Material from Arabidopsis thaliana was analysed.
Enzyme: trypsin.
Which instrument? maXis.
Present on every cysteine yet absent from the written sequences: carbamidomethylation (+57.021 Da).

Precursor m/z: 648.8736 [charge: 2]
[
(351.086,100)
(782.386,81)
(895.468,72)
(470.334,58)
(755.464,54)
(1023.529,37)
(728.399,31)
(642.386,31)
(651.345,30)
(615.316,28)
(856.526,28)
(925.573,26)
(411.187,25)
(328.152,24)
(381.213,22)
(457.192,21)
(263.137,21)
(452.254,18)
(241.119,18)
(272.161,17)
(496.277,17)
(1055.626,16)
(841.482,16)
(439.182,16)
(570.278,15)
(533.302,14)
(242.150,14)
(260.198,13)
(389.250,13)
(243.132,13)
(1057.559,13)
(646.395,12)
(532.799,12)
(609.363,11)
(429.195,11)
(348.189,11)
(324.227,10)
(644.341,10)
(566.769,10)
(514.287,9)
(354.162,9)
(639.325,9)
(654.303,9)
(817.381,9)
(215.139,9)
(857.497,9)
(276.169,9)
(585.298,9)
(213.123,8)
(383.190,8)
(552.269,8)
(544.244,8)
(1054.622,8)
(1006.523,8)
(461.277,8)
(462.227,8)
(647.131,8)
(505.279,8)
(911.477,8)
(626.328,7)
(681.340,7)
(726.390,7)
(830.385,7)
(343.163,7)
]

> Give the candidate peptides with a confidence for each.
ELEGLLGDPLLK
Certainty: 0.99

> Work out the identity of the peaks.
* 260.198 = y2
* 470.334 = y4
* 642.386 = y6
* 755.464 = y7
* 925.573 = y9
* 1054.622 = y10
* 243.132 = b2
* 429.195 = b4
* 354.162 = b3-H2O
* 411.187 = b4-H2O
* 215.139 = a2
* 324.227 = int. PLL
* 383.190 = int. LGDP
Probable second peptide in the scan: SALQIMFDTLR, charge 2, m/z 647.84; its peaks: b3 272.161, y3 389.250, b6 644.341, y5 651.345, y6 782.386, y7 895.468, y8 1023.529